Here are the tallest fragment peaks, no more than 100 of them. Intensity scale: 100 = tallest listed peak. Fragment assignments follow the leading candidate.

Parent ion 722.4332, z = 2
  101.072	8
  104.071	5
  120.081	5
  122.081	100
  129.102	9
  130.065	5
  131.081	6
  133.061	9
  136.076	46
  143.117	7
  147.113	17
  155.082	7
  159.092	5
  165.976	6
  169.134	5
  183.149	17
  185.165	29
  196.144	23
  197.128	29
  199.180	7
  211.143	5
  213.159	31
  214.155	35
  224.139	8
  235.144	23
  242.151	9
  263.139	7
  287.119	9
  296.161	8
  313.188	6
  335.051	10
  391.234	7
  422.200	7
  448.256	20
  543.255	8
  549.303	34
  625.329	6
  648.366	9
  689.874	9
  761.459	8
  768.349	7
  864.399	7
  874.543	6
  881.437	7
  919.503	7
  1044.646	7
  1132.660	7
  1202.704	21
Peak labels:
147.113 y1 +K
391.234 y3 +PF
448.256 y4 +G
549.303 y5 +T
648.366 y6 +V
761.459 y7 +L
874.543 y8 +L
1044.646 y10 +GL
1202.704 y12 +AS
242.151 b2 +QL
313.188 b3 +A
129.102 y1-H2O
224.139 b2-H2O
296.161 b3-NH3
1132.660 b12-H2O
101.072 a1
214.155 a2
120.081 imm. F
Rank 1: QLASGLLLVTGPFK, probability 0.99
Chemical formula: C68H114N16O18
Monoisotopic mass: 1442.8497 Da
Precursor error: +1.5 ppm
Share of listed intensity explained: 33%
Neutral mass: 1442.852 Da
Order taken from the database: Q1-L2, G5-L6, P12-F13

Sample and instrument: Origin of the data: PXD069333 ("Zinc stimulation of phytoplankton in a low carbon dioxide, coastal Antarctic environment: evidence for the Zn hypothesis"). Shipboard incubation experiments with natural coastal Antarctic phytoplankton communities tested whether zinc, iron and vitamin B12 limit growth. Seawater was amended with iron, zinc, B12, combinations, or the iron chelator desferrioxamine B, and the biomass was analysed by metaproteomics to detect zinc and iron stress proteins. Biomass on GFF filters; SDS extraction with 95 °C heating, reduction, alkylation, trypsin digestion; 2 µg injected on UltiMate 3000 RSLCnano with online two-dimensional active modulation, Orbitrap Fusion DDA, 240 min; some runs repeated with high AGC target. The sample: organism: marine phytoplankton community (marine metagenome); material: seawater particulate biomass on GFF filter; setting: coastal Antarctic surface ocean, shipboard incubation; treatment: iron + zinc. Digested with trypsin. Mass spectrometer used: Orbitrap Fusion.